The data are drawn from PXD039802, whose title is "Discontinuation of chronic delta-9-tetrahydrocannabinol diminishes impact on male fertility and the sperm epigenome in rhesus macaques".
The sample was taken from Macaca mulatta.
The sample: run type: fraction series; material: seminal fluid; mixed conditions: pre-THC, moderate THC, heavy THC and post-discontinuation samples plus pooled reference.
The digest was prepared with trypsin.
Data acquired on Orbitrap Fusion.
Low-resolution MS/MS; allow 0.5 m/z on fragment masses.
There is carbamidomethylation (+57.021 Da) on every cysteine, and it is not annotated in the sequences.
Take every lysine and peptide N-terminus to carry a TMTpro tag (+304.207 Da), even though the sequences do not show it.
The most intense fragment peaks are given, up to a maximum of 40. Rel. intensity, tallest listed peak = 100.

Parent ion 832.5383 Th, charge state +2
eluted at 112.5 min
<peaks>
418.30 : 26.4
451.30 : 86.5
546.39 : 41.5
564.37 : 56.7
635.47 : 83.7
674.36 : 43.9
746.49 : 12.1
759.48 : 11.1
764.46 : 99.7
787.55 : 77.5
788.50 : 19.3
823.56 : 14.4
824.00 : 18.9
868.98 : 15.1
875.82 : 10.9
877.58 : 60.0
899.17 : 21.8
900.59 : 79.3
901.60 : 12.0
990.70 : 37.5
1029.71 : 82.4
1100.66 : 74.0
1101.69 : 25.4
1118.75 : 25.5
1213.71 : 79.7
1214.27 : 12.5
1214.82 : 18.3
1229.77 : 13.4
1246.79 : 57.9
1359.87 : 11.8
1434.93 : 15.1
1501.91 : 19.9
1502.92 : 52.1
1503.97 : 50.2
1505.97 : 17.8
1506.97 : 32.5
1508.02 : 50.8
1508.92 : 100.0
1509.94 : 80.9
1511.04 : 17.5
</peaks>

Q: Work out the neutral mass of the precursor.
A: First m/z − 1.00728, then × 2: 1663.062 Da.

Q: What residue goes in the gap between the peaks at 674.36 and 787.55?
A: Difference 113.19, in line with leucine or isoleucine (L/I) (residue mass 113.08).

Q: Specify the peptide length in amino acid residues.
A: Length: 9 residues.

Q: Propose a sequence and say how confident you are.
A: LQQLIEALK - confident, 99%

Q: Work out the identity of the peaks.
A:
418.30	b1
451.30	y1
546.39	b2
564.37	y2
635.47	y3
674.36	b3
746.49	y4-H2O
759.48	a4
764.46	y4
787.55	b4
788.50	b4+i
823.56	parent-H2O^2
877.58	y5
900.59	b5
901.60	b5+i
990.70	y6
1029.71	b6
1100.66	b7
1118.75	y7
1213.71	b8
1229.77	y8-NH3
1246.79	y8